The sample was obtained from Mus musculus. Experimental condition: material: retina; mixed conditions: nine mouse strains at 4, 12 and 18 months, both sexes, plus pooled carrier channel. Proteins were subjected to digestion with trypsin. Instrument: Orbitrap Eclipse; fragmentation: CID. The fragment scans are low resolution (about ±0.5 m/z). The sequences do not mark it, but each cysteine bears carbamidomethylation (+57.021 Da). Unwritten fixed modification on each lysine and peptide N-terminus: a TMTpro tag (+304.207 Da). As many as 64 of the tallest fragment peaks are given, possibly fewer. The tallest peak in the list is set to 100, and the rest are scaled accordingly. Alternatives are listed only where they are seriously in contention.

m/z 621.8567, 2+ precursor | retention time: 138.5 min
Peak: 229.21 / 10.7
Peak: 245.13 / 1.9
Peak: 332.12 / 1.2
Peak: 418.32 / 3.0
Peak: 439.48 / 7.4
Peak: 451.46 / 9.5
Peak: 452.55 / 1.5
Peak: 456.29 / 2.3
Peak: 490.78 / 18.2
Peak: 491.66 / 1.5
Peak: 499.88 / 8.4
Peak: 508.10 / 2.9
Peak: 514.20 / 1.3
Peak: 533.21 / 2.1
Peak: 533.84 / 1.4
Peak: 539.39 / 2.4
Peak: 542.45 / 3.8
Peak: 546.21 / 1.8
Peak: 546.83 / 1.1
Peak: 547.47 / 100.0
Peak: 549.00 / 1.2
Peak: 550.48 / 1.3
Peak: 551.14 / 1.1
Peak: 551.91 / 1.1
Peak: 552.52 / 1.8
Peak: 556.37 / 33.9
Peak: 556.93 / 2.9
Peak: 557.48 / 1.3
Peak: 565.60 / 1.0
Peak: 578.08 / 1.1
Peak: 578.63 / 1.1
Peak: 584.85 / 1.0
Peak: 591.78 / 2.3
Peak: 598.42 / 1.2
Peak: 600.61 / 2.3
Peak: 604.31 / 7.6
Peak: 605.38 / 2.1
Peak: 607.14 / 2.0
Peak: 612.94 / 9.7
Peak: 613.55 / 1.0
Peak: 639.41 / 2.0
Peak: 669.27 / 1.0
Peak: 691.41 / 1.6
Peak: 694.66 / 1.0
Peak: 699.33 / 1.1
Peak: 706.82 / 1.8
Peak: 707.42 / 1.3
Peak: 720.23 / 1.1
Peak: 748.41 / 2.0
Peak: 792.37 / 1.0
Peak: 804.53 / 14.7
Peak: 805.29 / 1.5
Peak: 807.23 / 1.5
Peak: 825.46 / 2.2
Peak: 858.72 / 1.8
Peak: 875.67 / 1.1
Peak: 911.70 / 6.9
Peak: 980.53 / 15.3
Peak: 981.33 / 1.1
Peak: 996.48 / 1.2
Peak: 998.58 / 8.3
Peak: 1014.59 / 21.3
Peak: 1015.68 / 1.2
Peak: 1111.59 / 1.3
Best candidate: LWSGYSLL (0.90)
Modifications: only the fixed ones | Elemental formula: C54[13C]7H92N10[15N]2O15 | Theoretical neutral mass: 1241.6981 Da | Precursor error: +0.6 ppm | Matched intensity: 16% | Backbone bonds with an ion: 4 of 7 | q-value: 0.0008 | Protein: Collagen alpha-2(IV) chain (Col4a2, P08122) | Precursor neutral mass: 1241.699 Da | Residues the ladder does not order: S3-Y5
Peak assignments:
ion	m/z
b1	418.32
b2	604.31
b2 isotope	605.38
prec-H2O++	612.94
y7	825.46
b5	911.70
b6-H2O	980.53
b6-H2O isotope	981.33
b6	998.58